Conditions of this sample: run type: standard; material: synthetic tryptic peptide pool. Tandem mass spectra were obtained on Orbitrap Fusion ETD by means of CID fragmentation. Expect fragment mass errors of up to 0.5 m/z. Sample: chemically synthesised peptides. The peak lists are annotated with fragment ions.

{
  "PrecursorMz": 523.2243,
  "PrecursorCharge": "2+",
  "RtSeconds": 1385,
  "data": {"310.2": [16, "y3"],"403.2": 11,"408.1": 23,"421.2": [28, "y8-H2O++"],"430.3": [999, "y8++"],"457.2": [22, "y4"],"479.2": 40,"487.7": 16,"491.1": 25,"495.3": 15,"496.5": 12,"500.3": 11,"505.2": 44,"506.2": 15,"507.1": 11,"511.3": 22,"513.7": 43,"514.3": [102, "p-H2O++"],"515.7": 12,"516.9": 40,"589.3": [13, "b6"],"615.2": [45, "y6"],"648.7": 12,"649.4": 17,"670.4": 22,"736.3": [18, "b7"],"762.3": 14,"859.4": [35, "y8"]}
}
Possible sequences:
* ADPFSAM[+15.9949]HPG	0.99
Mods: oxidation on M7
Chemical formula: C45H64N12O15S
Monoisotopic mass: 1044.4335 Da
Precursor mass error: +0.5 ppm
Share of listed intensity explained: 76%